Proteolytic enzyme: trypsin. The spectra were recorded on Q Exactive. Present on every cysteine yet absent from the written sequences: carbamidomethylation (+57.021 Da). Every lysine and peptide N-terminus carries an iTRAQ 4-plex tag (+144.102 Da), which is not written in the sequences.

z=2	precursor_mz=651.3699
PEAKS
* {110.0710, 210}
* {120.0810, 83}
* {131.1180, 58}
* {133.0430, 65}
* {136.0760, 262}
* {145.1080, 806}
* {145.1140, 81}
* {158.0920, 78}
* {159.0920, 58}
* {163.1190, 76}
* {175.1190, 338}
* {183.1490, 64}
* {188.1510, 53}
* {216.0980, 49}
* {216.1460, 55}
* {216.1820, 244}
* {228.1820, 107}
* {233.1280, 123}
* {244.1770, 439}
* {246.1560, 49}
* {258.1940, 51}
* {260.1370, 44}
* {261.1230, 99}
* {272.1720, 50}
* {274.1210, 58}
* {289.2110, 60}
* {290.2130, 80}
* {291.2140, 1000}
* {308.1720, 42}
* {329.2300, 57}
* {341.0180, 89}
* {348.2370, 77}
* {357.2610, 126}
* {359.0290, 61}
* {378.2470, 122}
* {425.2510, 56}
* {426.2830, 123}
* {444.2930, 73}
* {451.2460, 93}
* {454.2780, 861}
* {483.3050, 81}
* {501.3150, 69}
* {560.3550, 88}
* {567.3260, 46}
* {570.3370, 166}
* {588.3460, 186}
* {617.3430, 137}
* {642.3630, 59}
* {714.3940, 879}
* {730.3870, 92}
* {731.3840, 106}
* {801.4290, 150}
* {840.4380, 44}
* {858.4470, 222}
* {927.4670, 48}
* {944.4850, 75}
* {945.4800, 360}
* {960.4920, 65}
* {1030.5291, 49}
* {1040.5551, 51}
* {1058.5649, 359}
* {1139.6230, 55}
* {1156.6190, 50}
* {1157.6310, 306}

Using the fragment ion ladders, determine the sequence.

The 2+ precursor ion, m/z 651.3699, has neutral mass 1300.725 Da.

Reading the y ions from the C-terminus, with water plus a proton (19.018) as the start:
y1 291.2140: +272.1962 = K(+144.10)
y2 454.2780: +163.0640 = Y
y3 617.3430: +163.0650 = Y
y4 714.3940: +97.0510 = P
y5 801.4290: +87.0350 = S
y6 858.4470: +57.0180 = G
y7 945.4800: +87.0330 = S
y8 1058.5649: +113.0849 = L/I
From the final y ion to the full peptide (MH+): 243.17 = V with the terminal +144.10

b series, N-terminal end first, starting from the mass of a proton (1.007):
b1 244.1770: +243.1697 = V with the terminal +144.10
b2 357.2610: +113.0840 = L/I
b3 444.2930: +87.0320 = S
b4 501.3150: +57.0220 = G
b5 588.3460: +87.0310 = S

The matched sequence, VLSGSPYYK, has a theoretical mass of 1300.727 Da. Telling L from I takes more than these masses.

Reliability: 99%
Annotation:
m/z 136.08: immonium Y
m/z 145.11: tag ion
m/z 216.18: a1
m/z 233.13: internal-PY-28
m/z 244.18: b1
m/z 261.12: internal-PY
m/z 291.21: y1
m/z 357.26: b2
m/z 426.28: b3-18
m/z 444.29: b3
m/z 454.28: y2
m/z 483.31: b4-18
m/z 501.32: b4
m/z 560.36: a5
m/z 570.34: b5-18
m/z 588.35: b5
m/z 617.34: y3
m/z 642.36: prec-18^2
m/z 714.39: y4
m/z 801.43: y5
m/z 840.44: y6-18
m/z 858.45: y6
m/z 927.47: y7-18
m/z 945.48: y7
m/z 1040.56: y8-18
m/z 1058.56: y8